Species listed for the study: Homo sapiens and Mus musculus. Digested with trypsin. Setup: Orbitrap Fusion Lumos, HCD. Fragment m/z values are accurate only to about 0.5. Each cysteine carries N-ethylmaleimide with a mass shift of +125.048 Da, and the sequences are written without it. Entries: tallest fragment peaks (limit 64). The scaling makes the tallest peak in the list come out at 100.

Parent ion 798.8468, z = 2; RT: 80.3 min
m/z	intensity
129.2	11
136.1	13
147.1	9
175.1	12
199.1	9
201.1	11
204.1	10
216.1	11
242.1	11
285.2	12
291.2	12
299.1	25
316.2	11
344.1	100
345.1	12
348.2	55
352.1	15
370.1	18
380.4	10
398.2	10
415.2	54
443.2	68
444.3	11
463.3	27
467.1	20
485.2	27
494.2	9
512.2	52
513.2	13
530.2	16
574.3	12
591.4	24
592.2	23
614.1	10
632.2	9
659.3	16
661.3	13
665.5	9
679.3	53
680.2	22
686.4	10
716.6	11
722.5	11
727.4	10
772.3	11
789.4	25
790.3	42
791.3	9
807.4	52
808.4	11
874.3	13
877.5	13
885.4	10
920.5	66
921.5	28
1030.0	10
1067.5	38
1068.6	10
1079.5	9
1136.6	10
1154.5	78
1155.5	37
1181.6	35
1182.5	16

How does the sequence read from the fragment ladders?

Precursor at m/z 798.8468 and 2+, hence neutral mass 1595.679 Da.

Here is the y series, read from the C-terminus and starting from water plus a proton (19.018):
y1 147.1: +128.1 = K/Q
y2 204.1: +57.0 = G
y3 291.2: +87.1 = S
y4 348.2: +57.0 = G
y5 463.3: +115.1 = D
y7 679.3: +216.0 = possibly D + T, or E + S (order not shown)
y8 807.4: +128.1 = K/Q
y9 920.5: +113.1 = L/I
y10 1067.5: +147.0 = F
y11 1154.5: +87.0 = S
Step from the last y ion to MH+: 442.2 = an unassigned stretch

Series: b; read from: N-terminus; start: a proton (1.007):
b2 344.1: +343.1 = possibly C(+125.05) + D (order not shown)
b3 443.2: +99.1 = V
b4 530.2: +87.0 = S

These steps get as far as [343.1]VSFL(K/Q)[216.0]DGSG(K/Q), leaving the gaps open. L stands for leucine or isoleucine, which have the same mass.

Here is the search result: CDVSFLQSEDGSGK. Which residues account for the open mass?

343.1: C[Nethylmaleimide]D, 343.084 by calculation
216.0: SE, 216.075 by calculation
Total: 1595.677 Da calculated, 1595.679 Da from the precursor.

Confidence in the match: 99%
Annotated peaks:
129.2 y1-H2O
147.1 y1
201.1 a1
204.1 y2
291.2 y3
316.2 a2
344.1 b2
348.2 y4
415.2 a3
443.2 b3
444.3 b3 isotope
463.3 y5
512.2 b4-H2O
513.2 b4-H2O isotope
530.2 b4
574.3 y6-H2O
659.3 b5-H2O
661.3 y7-H2O
679.3 y7
680.2 y7 isotope
772.3 b6-H2O
807.4 y8
808.4 y8 isotope
920.5 y9
921.5 y9 isotope
1067.5 y10
1068.6 y10 isotope
1154.5 y11
1155.5 y11 isotope